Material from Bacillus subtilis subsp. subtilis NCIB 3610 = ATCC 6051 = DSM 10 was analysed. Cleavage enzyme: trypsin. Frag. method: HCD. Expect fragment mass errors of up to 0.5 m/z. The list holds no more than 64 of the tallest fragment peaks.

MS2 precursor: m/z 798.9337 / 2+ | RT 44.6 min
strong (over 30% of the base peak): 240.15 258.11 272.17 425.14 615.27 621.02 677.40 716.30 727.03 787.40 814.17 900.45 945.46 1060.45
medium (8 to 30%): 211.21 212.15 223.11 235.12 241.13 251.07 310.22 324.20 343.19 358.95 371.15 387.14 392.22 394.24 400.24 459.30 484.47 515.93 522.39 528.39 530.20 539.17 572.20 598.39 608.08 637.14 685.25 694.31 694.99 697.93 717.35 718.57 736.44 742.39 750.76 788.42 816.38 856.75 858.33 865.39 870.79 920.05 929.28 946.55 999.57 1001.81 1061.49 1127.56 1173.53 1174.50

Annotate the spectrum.
258.11 = b3, 240.15 = b3-H2O, 900.45 = y8, 1127.56 = y10, 999.57 = y9, 742.39 = y6, 371.15 = b4, 530.20 = y4, 598.39 = b6, 343.19 = a4, 736.44 = b8-H2O

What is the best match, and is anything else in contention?
AGEIVQVGTPDEILR, probability 99%